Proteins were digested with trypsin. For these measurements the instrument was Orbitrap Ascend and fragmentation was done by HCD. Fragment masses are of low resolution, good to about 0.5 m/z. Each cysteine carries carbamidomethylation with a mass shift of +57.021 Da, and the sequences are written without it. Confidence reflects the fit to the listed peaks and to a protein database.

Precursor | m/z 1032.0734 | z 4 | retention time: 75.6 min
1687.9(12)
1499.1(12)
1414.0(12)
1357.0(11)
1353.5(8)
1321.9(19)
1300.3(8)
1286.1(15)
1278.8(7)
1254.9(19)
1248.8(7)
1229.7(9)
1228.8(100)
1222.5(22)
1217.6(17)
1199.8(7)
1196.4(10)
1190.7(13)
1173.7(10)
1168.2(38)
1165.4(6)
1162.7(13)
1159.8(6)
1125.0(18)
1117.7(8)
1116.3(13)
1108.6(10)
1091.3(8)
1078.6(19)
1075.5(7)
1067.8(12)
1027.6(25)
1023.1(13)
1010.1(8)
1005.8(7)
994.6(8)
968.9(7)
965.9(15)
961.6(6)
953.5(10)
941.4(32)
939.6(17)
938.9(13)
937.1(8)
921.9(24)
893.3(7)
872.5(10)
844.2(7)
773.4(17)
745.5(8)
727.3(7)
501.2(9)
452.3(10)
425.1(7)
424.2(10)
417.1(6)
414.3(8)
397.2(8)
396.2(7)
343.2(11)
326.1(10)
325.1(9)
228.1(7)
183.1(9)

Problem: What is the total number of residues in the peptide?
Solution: 40 residues long.

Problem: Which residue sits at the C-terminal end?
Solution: Lysine [K].

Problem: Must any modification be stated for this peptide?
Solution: Yes, specifically a heavy SILAC label on R25 and a heavy SILAC label on K40.

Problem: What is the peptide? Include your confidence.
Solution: QVDVPTLTGAFGILAAHVPTLQVLR[Label:13C(6)15N(4)]PGLVVVHAEDGTTSK[Label:13C(6)15N(2)]
How sure: almost certain
Other candidates: none

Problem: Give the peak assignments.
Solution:
228.1 b2
325.1 b3-H2O or y3-H2O
326.1 b3-NH3 or y3-NH3
343.2 y3 or b3
414.3 a4
424.2 b4-H2O
501.2 y5
727.3 y7-H2O
745.5 y7
921.9 b27^3
953.5 y9
1027.6 precursor-H2O^4
1091.3 y32^3
1125.0 y33^3
1162.7 y34^3
1165.4 b23^2
1168.2 y22^2
1196.4 y35^3
1217.6 y23^2
1228.8 y36^3
1286.1 y24^2
1300.3 y38^3
1321.9 y25^2
1353.5 b26^2
1414.0 y27^2
1499.1 y29^2

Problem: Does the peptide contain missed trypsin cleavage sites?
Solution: Missed sites: 0.

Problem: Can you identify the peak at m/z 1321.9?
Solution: What appears at m/z 1321.9 is y25^2, namely the last 25 residues (AHVPTLQVLRPGLVVVHAEDGTTSK), charge 2+.

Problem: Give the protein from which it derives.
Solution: ATP synthase F(1) complex subunit delta, mitochondrial (ATP5F1D, P30049), residues 57 to 96.